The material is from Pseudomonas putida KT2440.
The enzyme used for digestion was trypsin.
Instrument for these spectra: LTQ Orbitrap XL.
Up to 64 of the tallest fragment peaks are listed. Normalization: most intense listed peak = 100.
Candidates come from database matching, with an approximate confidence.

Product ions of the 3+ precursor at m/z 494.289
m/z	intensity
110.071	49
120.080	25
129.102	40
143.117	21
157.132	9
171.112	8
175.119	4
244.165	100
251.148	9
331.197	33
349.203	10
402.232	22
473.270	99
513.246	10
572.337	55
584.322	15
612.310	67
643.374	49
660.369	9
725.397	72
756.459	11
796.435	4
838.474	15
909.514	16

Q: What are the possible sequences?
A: LFDHVIIAVAASPK
How sure: 99%

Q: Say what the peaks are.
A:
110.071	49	immonium H
120.080	25	immonium F
129.102	40	y1-18
143.117	21	internal AV-28
157.132	9	unknown
171.112	8	internal AV
175.119	4	unknown
244.165	100	y2
251.148	9	unknown
331.197	33	y3
349.203	10	unknown
402.232	22	y4
473.270	99	y5
513.246	10	b4
572.337	55	y6
584.322	15	unknown
612.310	67	b5
643.374	49	y7
660.369	9	unknown
725.397	72	b6
756.459	11	y8
796.435	4	unknown
838.474	15	b7
909.514	16	b8

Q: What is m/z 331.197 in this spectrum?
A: m/z 331.197 represents y3, namely the last 3 residues (SPK), charge 1+.

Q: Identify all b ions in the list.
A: b4, b5, b6, b7 and b8.